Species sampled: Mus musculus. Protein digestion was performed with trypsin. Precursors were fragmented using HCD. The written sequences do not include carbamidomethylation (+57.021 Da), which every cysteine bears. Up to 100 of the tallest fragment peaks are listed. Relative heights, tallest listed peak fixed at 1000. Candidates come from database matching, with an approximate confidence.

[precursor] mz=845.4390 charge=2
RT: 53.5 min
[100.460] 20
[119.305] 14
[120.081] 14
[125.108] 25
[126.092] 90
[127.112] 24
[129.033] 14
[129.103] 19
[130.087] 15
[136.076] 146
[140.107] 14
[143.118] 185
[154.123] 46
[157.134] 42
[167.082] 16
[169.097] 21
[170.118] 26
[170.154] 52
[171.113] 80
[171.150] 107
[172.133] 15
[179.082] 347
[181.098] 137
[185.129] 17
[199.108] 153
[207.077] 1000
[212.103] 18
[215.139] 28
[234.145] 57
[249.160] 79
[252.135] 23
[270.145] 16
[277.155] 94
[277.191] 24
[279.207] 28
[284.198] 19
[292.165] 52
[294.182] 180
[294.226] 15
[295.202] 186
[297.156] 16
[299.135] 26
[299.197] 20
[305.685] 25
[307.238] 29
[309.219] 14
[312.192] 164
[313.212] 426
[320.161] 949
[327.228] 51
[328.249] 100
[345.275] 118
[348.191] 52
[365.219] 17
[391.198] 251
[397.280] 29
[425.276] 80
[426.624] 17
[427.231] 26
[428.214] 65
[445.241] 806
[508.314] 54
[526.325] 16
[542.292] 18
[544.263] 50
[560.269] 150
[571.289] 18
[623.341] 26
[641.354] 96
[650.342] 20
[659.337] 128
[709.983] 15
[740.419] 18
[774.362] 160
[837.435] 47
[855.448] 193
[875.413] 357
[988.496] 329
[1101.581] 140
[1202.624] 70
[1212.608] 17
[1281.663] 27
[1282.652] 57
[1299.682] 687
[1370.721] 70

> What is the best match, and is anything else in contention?
[Carbamyl]-YLAPTILTDVDPNSK, probability 90%

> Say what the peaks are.
129.103 y1-H2O
130.087 y1-NH3
136.076 immonium Y
157.134 LA-CO internal
169.097 AP internal
171.113 PT-CO internal
179.082 a1
181.098 PT-H2O internal
185.129 LA internal
199.108 PT internal
207.077 b1
212.103 PN internal
215.139 TI internal
234.145 y2
252.135 APT-H2O internal
270.145 APT internal
292.165 a2
294.182 PTI-H2O internal
299.135 PNS internal
312.192 PTI internal
320.161 b2
348.191 y3
391.198 b3
425.276 PTIL internal
427.231 y4-H2O
428.214 y4-NH3
445.241 y4
526.325 PTILT internal
542.292 y10-H2O(2+)
560.269 y5
571.289 b5-H2O
641.354 PTILTD internal
650.342 y12(2+)
659.337 y6
774.362 y7
875.413 y8
988.496 y9
1101.581 y10
1202.624 y11
1281.663 y12-H2O
1282.652 y12-NH3
1299.682 y12
1370.721 y13

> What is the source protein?
Aldehyde dehydrogenase family 3 member A2 (Aldh3a2, P47740), residues 312 to 326; it is shared, with other genes numbering 2.

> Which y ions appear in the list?
y2, y3, y4, y5, y6, y7, y8, y9, y10, y11, y12 and y13.

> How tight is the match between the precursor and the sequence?
Calc. m/z 845.4383, error +0.8 ppm.

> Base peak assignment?
The m/z 207.077 peak is b1, meaning the first residue (Y), charge 1+.